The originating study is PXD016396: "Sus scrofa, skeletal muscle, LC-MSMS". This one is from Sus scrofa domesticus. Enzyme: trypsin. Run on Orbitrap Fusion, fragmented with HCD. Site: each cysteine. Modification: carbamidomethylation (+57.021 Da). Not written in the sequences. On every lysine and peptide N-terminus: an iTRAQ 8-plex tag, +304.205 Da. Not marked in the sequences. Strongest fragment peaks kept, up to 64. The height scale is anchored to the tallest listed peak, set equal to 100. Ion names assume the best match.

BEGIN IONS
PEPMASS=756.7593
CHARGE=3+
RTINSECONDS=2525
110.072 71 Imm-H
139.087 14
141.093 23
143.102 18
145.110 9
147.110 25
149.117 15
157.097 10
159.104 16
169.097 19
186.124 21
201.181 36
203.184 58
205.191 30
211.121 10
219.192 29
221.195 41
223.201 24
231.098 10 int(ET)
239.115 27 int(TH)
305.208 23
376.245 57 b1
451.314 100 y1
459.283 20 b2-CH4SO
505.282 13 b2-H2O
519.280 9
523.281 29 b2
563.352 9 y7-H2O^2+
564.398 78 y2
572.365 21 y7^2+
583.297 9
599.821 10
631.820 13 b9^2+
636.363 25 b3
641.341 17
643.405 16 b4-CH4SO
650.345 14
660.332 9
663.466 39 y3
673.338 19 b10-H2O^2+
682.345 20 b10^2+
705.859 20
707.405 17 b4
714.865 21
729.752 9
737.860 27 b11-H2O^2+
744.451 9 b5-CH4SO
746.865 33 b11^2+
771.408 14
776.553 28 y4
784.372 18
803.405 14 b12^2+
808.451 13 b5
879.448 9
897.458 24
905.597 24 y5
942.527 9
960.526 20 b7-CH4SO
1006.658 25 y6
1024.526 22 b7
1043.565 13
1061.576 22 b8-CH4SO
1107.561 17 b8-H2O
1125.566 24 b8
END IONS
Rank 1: AM[Oxidation]IATSETHTELVIK
Confidence: 99%
Could also be: none found
Chemical formula: C85[13C]14H170N24[15N]2O31S
Calculated mass: 2267.2656 Da
Precursor error: -4.2 ppm
Share of listed intensity explained: 58%
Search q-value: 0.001